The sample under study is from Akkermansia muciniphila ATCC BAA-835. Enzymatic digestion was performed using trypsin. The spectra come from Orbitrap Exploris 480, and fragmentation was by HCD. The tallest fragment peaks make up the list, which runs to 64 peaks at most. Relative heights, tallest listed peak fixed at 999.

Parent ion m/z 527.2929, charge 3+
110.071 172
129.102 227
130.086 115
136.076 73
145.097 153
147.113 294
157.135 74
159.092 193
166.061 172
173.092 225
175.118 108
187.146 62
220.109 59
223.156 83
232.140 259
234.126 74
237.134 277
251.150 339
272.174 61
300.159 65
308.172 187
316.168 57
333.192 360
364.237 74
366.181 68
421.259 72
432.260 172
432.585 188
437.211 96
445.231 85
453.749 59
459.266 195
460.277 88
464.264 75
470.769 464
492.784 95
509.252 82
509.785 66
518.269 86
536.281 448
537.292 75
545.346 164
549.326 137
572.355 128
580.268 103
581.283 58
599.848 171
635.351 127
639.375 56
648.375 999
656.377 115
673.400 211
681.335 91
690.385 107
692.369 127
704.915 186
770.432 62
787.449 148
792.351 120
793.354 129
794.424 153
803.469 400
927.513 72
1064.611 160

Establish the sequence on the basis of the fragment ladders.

The precursor, m/z 527.2929 with charge state 3+, has neutral mass 1578.857 Da.

y series, read from the C-terminus, starting from water plus a proton (19.018):
y1 147.113: +128.095 = K
y2 333.192: +186.079 = W
y3 432.260: +99.068 = V
y4 545.346: +113.086 = L/I
y5 673.400: +128.054 = Q
y6 787.449: +114.049 = N
The gap from the last y ion to the whole peptide (MH+) is 792.42, which corresponds to an open gap

b ladder, read from the N-terminal end, beginning with a proton (1.007):
b2 237.134: +236.127 = tentatively H + V, order unknown
b3 308.172: +71.038 = A
b4 421.259: +113.087 = L/I
b5 536.281: +115.022 = D
b6 635.351: +99.070 = V
b7 692.369: +57.018 = G

Between the cleavages of b 692.369 and y 787.449, by the precursor mass: 101.05 = T

These singly charged ions give only part of the sequence: <gap 236.127>ALDVGTNQLVWK. Mass does not tell L from I, so L stands for either.

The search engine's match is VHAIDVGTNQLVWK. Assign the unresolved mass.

Gap 236.127 -> VH (236.127)
Whole peptide: calculated 1578.852 Da, measured 1578.857.

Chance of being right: 0.99
Interpreted peaks: b_5 = 536.281, y_2 = 333.192, y_1 = 147.113, b_2 = 237.134, y_1-H2O = 129.102, y_5 = 673.400, Imm-W = 159.092, b_3 = 308.172, y_3 = 432.260, Imm-H = 110.071, y_4 = 545.346, y_6 = 787.449, b_7 = 692.369, b_6 = 635.351, y_1-NH3 = 130.086, y_5-NH3 = 656.377, int. HAID = 437.211, b_10^2+ = 518.269, b_9-H2O^2+ = 445.231, b_4 = 421.259, y_8-H2O = 927.513, y_2-NH3 = 316.168